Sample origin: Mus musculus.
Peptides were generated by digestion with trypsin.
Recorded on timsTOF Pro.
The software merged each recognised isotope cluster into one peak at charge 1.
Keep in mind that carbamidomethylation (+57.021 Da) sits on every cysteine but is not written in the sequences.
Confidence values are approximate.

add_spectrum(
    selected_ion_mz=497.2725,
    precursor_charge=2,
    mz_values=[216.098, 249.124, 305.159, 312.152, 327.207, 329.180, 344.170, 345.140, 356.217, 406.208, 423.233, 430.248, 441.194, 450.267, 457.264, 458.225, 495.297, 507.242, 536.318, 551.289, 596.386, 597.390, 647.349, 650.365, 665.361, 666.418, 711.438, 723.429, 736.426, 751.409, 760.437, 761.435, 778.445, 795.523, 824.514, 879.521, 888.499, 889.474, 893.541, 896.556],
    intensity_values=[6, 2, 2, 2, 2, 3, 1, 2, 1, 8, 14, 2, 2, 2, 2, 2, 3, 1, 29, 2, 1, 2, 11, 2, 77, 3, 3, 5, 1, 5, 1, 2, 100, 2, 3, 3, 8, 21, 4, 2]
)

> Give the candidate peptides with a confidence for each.
SQLEITFR [99%]

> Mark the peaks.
{"b2": 216.098, "int. TF": 249.124, "y2-NH3": 305.159, "b3-NH3": 312.152, "b3": 329.180, "int. LEI": 356.217, "y3-NH3": 406.208, "y3": 423.233, "b4-NH3": 441.194, "int. LEIT": 457.264, "b4": 458.225, "y4": 536.318, "y5-H2O": 647.349, "y5": 665.361, "y6-H2O": 760.437, "y6": 778.445, "y7-H2O": 888.499, "y7-NH3": 889.474}

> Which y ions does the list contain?
y3, y4, y5 and y6.

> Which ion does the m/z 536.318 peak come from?
That's y4 at m/z 536.318, in other words the last 4 residues (ITFR), charge 1+.